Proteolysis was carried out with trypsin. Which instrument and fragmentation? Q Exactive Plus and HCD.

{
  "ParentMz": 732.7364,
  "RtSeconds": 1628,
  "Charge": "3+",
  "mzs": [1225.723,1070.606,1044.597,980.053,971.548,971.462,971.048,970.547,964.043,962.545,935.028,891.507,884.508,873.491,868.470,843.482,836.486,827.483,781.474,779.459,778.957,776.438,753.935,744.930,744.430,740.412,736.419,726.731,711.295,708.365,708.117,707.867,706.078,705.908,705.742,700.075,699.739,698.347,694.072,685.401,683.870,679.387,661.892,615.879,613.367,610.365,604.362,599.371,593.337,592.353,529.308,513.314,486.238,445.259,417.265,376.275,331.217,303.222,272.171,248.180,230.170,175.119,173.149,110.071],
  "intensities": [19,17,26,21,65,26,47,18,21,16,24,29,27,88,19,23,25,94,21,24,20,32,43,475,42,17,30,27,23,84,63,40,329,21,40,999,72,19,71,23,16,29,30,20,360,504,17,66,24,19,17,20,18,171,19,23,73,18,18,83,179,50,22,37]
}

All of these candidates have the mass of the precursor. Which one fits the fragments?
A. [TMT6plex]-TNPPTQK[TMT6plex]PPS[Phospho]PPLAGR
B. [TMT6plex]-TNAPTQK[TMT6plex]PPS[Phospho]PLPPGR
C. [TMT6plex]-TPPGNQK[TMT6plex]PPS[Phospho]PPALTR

The answer is A.

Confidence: high, 99%
Peaks accounted for: 175.119 -> y1 | 230.170 -> cleaved tag | 303.222 -> a1 | 331.217 -> b1 | 417.265 -> a2 | 445.259 -> b2 | 486.238 -> y9^2 | 513.314 -> y5 | 593.337 -> y6-17 | 604.362 -> b7-18^2 | 610.365 -> y6 | 613.367 -> b7^2 | 615.879 -> y10-98^2 | 661.892 -> b8^2 | 679.387 -> y7-98 | 700.075 -> precursor-98^3 | 726.731 -> precursor-18^3 | 740.412 -> b5 | 744.930 -> b10-98^2 | 776.438 -> y8-98 | 778.957 -> y13-98^2 | 779.459 -> y13-98^2 M+1 | 781.474 -> PPTQK[TMT6plex] internal | 827.483 -> y14-98^2 | 868.470 -> b6 | 873.491 -> y9-98 | 884.508 -> y15-98^2 | 962.545 -> b15-98^2 | 971.462 -> y9 | 1225.723 -> b7